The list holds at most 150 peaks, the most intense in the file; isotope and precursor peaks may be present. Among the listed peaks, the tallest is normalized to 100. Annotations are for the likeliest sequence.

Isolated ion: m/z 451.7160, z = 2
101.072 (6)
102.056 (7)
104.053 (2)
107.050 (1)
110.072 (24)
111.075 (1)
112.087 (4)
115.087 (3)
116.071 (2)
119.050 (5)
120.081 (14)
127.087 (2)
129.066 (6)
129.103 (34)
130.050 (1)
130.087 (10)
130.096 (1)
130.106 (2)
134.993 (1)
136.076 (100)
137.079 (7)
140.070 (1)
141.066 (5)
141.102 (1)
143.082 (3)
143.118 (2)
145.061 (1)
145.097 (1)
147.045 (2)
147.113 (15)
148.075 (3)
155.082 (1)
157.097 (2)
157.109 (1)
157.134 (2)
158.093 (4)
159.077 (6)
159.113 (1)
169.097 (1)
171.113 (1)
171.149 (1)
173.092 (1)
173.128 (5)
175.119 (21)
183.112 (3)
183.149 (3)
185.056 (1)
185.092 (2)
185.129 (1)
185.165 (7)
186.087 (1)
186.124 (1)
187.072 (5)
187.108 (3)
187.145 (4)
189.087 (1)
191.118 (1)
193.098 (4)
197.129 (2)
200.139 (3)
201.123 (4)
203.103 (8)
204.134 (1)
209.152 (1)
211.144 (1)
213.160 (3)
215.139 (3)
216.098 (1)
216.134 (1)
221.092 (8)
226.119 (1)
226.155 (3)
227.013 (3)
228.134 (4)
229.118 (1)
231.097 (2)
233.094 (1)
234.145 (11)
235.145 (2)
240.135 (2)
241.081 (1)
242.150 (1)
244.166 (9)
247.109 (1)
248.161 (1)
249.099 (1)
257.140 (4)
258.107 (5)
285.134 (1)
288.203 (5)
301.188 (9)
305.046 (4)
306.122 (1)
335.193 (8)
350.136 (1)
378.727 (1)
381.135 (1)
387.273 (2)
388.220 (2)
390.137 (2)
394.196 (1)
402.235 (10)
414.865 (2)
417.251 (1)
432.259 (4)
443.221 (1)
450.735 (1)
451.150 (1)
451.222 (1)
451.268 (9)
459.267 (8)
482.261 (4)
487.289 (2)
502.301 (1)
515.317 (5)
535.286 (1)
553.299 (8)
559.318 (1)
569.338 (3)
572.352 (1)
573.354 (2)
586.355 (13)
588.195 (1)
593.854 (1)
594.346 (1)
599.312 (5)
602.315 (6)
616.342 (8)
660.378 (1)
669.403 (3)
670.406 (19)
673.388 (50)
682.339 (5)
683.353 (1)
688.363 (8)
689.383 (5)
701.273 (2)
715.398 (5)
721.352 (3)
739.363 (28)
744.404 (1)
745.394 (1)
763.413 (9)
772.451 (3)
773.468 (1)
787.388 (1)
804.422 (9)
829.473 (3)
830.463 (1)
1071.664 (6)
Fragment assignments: y1 +K at 147.113; y2 +S at 234.145; y3 +T at 335.193; y4 +F at 482.261; y5 +A at 553.299; y6 +E at 682.339; y7 +G at 739.363; b2 +YG at 221.092; b3 +E at 350.136; y1-18 at 129.103; y1-17 at 130.087; y2-18 at 216.134; y5-18 at 535.286; y7-18 at 721.352; a2 at 193.098; internal GEA at 258.107; Imm-E at 102.056; Imm-F at 120.081; Imm-Y at 136.076; Imm-Y+i at 137.079
Candidate: YGEAFTSK
Probability: 99%
Modified residues: none | Error: -0.8 ppm | Explained intensity: 37% | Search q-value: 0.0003 | Source protein: Inosine-adenosine-guanosine-nucleoside hydrolase (Tb03.27C5.420, Q57ZL6) | Location: 150-157

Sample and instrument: Organism(s): Trypanosoma brucei. Conditions of this sample: material: cells; time: bloodstream form. Enzyme used for proteolysis: trypsin. Instrument: Q Exactive. Processing: isotope clusters collapsed and converted to charge 1; other peaks left as measured.